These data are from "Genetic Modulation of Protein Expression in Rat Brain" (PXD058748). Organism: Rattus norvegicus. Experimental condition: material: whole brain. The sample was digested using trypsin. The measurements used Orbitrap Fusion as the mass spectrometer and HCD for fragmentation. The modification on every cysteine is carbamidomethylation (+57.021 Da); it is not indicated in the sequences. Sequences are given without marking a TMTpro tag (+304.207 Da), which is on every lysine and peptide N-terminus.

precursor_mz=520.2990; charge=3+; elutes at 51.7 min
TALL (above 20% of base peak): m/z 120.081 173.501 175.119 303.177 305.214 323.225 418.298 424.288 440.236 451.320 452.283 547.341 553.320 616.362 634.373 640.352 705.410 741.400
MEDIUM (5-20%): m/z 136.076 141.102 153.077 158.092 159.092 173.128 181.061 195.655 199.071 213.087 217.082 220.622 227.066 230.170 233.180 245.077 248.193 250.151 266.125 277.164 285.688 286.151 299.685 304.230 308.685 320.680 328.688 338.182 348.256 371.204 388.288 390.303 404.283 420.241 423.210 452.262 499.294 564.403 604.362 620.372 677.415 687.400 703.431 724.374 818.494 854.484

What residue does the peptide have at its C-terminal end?
That is arginine (R).

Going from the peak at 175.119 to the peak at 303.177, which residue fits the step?
With a residue mass of 128.059, glutamine (Q) matches the gap of 128.058.

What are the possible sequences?
IESALTSLHQR (confidence 99%)

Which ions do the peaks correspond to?
y1 = 175.119, y2 = 303.177, y3 = 440.236, y3^2+ = 220.622, y4 = 553.320, y4^2+ = 277.164, y5 = 640.352, y5^2+ = 320.680, y6 = 741.400, y6^2+ = 371.204, y7 = 854.484, b1 = 418.298, b2 = 547.341, b3 = 634.373, b4 = 705.410, b5 = 818.494, y1-17 = 158.092, y2-17 = 286.151, y3-17 = 423.210, y6-17 = 724.374, b3-18 = 616.362, b4-18 = 687.400, a1 = 390.303, a4 = 677.415, int. ES-18 = 199.071, int. ES = 217.082, int. HQ = 266.125, int. SLH = 338.182, tag ion = 305.214

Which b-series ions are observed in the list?
b1, b2, b3, b4 and b5.

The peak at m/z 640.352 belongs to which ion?
The peak at m/z 640.352 belongs to y5, i.e. the last 5 residues (SLHQR), charge 1+.

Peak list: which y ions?
y1, y2, y3, y4, y5, y6 and y7.

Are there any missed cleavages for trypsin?
It has none.